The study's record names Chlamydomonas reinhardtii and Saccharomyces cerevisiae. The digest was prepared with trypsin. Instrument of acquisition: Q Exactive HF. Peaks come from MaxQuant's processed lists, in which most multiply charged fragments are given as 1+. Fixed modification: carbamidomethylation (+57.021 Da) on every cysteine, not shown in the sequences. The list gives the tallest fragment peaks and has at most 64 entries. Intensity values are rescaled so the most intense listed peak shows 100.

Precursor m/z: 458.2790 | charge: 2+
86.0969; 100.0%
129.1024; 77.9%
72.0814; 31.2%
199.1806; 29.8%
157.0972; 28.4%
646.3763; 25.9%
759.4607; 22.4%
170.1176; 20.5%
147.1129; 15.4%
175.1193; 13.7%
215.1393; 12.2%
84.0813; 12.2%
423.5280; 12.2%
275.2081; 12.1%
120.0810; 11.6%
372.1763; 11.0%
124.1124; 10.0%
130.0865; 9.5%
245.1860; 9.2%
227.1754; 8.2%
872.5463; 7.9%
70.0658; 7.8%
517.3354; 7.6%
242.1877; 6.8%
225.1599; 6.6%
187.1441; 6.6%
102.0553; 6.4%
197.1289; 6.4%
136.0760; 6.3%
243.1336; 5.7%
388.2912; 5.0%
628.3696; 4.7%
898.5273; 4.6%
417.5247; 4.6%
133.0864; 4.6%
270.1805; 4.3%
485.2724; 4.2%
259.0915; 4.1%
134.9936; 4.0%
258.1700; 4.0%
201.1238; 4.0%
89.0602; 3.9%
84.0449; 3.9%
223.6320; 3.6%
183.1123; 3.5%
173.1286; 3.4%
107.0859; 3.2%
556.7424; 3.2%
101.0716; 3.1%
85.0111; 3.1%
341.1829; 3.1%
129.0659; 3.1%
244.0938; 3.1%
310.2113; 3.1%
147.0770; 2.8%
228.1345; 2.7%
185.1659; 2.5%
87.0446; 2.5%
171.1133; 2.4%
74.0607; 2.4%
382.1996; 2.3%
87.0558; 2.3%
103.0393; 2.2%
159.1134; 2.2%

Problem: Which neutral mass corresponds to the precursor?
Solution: A neutral mass of 914.543 Da follows from (m/z − 1.00728) × 2.

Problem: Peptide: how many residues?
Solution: 7 amino acid residues.

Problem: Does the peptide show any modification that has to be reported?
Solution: Yes, report carbamylation on the N-terminus.

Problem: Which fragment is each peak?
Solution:
147.1129: y1
275.2081: y2
388.2912: y3
517.3354: y4
646.3763: y5
759.4607: y6
157.0972: b1
270.1805: b2
130.0865: y1-NH3
628.3696: y5-H2O
129.1024: a1
242.1877: a2
215.1393: int. LE-CO
243.1336: int. LE
259.0915: int. EE
372.1763: int. LEE
84.0449: immonium E-H2O
84.0813: immonium K-NH3
86.0969: immonium L/I
102.0553: immonium E

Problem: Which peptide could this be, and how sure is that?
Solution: [+43.0058]-LLEEIKK 85%

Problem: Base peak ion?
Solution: m/z 86.0969, ion immonium L/I, the immonium ion of leucine or isoleucine.

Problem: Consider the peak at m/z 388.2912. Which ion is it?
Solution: Identity of m/z 388.2912: y3 - the last 3 residues (IKK), charge 1+.